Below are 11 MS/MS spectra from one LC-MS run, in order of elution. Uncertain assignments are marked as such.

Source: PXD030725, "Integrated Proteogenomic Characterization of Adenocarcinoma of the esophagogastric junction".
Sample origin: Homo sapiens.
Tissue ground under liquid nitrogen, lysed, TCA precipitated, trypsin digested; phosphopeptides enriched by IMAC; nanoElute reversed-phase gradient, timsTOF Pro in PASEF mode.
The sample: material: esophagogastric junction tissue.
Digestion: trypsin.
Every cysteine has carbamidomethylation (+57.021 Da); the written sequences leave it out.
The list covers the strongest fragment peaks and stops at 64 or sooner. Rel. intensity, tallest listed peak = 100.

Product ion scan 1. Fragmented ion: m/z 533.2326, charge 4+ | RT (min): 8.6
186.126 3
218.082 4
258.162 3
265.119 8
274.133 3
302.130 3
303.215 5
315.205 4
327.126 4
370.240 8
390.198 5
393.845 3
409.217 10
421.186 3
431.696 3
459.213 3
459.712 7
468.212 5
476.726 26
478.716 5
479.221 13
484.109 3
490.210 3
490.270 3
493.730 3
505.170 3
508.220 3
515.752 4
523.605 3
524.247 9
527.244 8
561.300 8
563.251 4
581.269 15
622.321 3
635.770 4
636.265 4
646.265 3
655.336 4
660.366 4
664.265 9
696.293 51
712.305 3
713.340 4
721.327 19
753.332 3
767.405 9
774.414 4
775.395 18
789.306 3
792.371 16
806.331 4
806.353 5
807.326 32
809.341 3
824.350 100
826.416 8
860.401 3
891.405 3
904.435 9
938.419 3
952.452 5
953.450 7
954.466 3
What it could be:
#1 KGEDEDKGPPCGPVNCNEK, 90%
What each peak is: 390.20 is y3 | 664.27 is y5 | 860.40 is y7 | 459.21 is y8++ | 186.13 is b2 | 478.72 is b9++ | 527.24 is b10++ | 635.77 is b12++ | 646.27 is y5-H2O | 421.19 is b8-H2O++ | 938.42 is b9-H2O
Likely co-fragmented peptide: LKQDGDSFR [z=2] - 409.22 is y3 | 524.25 is y4 | 581.27 is y5 | 696.29 is y6 | 824.35 is y7 | 952.45 is y8

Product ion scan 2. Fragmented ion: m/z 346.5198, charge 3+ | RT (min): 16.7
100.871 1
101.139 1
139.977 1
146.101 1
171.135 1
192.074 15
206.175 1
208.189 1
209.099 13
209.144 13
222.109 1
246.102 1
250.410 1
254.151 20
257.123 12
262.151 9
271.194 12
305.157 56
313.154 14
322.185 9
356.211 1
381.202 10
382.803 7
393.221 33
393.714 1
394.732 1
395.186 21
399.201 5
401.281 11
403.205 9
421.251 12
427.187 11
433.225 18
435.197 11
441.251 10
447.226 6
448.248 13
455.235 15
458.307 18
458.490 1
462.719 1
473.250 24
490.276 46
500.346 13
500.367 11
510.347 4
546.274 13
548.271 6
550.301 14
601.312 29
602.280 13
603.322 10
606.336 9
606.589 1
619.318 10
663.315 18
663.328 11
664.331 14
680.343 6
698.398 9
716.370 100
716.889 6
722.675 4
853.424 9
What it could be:
#1 IAHPEPAFR, 99%
What each peak is: 393.22 is y3 | 490.28 is y4 | 619.32 is y5 | 853.42 is y7 | 322.19 is b3 | 548.27 is b5 | 716.37 is b7 | 305.16 is y2-NH3 | 473.25 is y4-NH3 | 601.31 is y5-H2O | 435.20 is internal AHPE

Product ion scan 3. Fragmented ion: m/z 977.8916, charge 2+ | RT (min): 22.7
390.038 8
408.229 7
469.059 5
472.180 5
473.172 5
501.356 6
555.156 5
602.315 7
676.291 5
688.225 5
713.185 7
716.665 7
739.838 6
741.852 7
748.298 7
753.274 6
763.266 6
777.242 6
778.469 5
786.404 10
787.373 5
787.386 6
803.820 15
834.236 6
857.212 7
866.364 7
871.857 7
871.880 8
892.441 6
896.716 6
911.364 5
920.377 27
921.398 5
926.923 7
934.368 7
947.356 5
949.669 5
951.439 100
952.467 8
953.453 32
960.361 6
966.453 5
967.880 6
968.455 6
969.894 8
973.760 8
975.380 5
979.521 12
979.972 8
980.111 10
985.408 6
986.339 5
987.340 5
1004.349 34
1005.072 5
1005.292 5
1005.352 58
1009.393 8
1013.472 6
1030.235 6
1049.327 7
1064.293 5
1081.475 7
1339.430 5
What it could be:
#1 DPHHDYCEDWPEAQR, 60%
What each peak is: 786.40 is y6 | 871.86 is y13++ | 920.38 is y14++ | 911.36 is y14-H2O++

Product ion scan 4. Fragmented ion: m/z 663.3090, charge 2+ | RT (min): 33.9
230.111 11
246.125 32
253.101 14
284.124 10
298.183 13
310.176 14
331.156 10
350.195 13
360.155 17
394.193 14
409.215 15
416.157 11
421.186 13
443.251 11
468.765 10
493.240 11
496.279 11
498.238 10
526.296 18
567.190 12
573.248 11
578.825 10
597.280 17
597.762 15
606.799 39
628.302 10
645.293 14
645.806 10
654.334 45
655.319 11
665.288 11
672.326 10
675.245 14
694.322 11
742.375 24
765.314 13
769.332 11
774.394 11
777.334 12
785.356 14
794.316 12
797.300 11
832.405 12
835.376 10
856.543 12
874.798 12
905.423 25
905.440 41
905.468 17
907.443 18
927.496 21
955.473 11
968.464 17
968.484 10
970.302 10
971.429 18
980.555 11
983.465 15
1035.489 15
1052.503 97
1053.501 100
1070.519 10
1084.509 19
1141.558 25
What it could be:
#1 CIFYDTEHLK, 90%
What each peak is: 526.30 is y4 | 742.38 is y6 | 905.44 is y7 | 1052.50 is y8 | 421.19 is b3 | 1035.49 is y8-NH3 | 246.13 is a2 | 1053.50 is y8 13C

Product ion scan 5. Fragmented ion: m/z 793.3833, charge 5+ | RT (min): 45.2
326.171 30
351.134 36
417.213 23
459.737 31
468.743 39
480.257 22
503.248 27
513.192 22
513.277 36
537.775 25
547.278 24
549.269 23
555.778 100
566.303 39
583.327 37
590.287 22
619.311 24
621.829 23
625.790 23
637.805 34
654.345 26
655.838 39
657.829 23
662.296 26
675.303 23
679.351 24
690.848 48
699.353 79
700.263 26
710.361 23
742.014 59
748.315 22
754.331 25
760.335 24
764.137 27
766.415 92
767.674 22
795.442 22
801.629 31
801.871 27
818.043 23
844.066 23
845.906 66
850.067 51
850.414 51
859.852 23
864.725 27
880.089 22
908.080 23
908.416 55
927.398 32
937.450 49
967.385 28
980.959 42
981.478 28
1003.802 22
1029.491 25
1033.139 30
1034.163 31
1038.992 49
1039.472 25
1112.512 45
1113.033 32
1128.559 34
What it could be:
#1 RPPSQSLTSSSLSSPDIFDSPSPEEDKEEHISLAHR, 90%
What each peak is: 583.33 is y5 | 937.45 is y16++ | 980.96 is y17++ | 850.07 is y22+++ | 908.08 is y24+++ | 1003.80 is y27+++ | 566.30 is b5 | 766.42 is b7 | 1128.56 is b11 | 549.27 is b5-NH3 | 468.74 is b9-H2O++ | 555.78 is b11-H2O++ | 655.84 is b13-H2O++ | 699.35 is b14-H2O++ | 326.17 is internal PDI | 908.42 is y24+++ 13C

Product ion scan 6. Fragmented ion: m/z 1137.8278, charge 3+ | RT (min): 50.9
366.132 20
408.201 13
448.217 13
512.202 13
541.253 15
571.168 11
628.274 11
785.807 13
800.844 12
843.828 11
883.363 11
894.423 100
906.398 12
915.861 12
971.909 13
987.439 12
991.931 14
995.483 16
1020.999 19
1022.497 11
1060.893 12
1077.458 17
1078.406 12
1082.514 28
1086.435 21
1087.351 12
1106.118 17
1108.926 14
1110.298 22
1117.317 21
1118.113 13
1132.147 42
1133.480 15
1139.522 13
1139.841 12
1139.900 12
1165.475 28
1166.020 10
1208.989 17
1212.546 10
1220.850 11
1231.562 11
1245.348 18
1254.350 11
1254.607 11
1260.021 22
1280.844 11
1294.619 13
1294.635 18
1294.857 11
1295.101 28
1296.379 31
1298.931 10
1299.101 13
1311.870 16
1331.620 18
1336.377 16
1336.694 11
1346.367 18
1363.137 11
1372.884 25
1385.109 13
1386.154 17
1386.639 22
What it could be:
#1 LMYDNTSEMPGKEDSIMEEESTPAVSDYSR, 60%
What each peak is: 894.42 is y8 | 995.48 is y9 | 1082.51 is y10 | 800.84 is y14++ | 408.20 is b3 | 906.40 is b16++ | 971.91 is b17++ | 1165.48 is b20++ | 1208.99 is b21++ | 1132.15 is precursor-NH3+++ | 366.13 is internal SDY

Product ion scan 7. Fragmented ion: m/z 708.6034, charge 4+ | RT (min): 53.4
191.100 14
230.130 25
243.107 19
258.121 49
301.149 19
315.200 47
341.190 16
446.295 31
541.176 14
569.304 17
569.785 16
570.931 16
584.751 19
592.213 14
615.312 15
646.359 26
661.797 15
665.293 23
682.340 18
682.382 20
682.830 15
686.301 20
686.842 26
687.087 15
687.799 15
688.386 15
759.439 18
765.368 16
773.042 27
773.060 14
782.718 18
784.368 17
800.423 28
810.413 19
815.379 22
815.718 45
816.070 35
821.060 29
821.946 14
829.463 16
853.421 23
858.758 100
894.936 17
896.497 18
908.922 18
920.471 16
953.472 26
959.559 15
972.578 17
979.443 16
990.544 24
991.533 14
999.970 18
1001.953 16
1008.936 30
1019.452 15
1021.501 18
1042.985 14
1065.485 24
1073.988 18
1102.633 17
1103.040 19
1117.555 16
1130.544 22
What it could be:
#1 AWLQQYHNQCQEVLHHISMIPAK, 90%
What each peak is: 315.20 is y3 | 646.36 is y6 | 759.44 is y7 | 896.50 is y8 | 1021.50 is y17++ | 1103.04 is y18++ | 821.06 is y20+++ | 858.76 is y21+++ | 258.12 is b2 | 665.29 is b10++ | 230.13 is a2

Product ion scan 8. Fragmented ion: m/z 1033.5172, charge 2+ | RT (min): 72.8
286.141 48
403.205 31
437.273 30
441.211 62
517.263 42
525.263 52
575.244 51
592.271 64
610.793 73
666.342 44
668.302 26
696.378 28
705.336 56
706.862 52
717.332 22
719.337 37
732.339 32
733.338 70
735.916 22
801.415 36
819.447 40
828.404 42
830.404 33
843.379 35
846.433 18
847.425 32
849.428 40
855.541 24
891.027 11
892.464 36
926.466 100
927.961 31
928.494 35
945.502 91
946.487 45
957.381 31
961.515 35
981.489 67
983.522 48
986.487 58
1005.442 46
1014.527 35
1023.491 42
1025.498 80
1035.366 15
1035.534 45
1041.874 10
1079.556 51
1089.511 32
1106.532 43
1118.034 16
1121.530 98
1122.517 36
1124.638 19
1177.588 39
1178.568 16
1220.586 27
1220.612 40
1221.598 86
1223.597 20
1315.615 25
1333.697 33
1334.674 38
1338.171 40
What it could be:
#1 VDAYGNLLVCAHGFNFIR, 90%
What each peak is: 696.38 is y5 | 961.52 is y8 | 1121.53 is y9 | 1220.61 is y10 | 610.79 is y10++ | 1333.70 is y11 | 926.47 is y16++ | 286.14 is b3 | 733.34 is b7 | 846.43 is b8 | 945.50 is b9 | 928.49 is b9-NH3

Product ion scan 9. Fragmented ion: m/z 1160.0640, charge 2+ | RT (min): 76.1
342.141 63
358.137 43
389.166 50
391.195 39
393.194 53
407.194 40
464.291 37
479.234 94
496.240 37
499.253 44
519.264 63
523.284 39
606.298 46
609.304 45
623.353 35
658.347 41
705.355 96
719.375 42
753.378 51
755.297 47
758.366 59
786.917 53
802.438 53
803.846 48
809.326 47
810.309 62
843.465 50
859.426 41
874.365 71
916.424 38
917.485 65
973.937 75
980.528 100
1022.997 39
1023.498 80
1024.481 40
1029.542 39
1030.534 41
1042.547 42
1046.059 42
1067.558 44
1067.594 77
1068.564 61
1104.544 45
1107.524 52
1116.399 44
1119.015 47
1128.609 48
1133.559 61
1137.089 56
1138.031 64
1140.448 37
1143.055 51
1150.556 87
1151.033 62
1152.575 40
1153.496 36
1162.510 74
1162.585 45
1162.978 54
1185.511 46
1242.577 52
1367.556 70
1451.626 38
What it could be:
#1 IYNLGTGTGYSVLQM[+15.9949]VQAMEK, 90%
What each peak is: 407.19 is y3 | 606.30 is y5 | 705.36 is y6 | 391.20 is b3 | 719.38 is b7 | 1029.54 is y9-CH4SO | 1128.61 is y10-CH4SO | 859.43 is b9-H2O

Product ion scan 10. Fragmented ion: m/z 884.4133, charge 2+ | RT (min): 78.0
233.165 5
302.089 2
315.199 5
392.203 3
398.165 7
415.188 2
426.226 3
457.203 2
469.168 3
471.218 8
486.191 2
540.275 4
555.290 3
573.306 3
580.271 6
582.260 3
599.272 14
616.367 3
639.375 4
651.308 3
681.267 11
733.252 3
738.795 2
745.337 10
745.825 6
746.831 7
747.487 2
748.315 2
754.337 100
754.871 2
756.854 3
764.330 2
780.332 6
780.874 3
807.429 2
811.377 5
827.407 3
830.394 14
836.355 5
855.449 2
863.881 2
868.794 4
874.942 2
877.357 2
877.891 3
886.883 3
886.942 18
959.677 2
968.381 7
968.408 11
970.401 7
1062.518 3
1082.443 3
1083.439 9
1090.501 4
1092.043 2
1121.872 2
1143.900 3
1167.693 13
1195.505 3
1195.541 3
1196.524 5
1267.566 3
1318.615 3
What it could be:
#1 FIPGSALNGMVEMMDR, 90%
What each peak is: 681.27 is y5 | 780.33 is y6 | 968.41 is y8 | 1082.44 is y9 | 1195.54 is y10 | 754.34 is y14++ | 573.31 is b6 | 745.34 is y14-H2O++ | 745.83 is y14-NH3++ | 555.29 is b6-H2O | 233.17 is a2 | 540.28 is internal PGSALN

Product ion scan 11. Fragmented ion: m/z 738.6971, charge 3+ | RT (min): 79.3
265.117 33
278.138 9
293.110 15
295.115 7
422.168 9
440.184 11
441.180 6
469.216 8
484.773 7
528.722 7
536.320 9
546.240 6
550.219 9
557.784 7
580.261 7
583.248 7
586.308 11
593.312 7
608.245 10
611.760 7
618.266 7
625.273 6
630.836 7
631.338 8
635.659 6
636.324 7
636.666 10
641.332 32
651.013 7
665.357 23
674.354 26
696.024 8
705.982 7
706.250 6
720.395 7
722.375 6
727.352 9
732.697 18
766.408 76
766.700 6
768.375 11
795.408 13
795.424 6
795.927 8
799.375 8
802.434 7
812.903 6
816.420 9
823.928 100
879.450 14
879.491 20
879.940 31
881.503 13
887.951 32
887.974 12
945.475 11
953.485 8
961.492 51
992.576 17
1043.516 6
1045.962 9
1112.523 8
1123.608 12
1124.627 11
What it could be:
#1 EYFQGLESHMILTETLFR, 99%
What each peak is: 536.32 is y4 | 665.36 is y5 | 766.41 is y6 | 879.49 is y7 | 992.58 is y8 | 1123.61 is y9 | 630.84 is y10++ | 674.35 is y11++ | 795.42 is y13++ | 823.93 is y14++ | 887.95 is y15++ | 961.49 is y16++ | 641.33 is y16+++ | 293.11 is b2 | 440.18 is b3 | 546.24 is b9++ | 611.76 is b10++ | 879.45 is y15-NH3++ | 422.17 is b3-H2O | 550.22 is b4-H2O | 265.12 is a2 | 732.70 is precursor-H2O+++ | 631.34 is y10++ 13C | 795.93 is y13++ 13C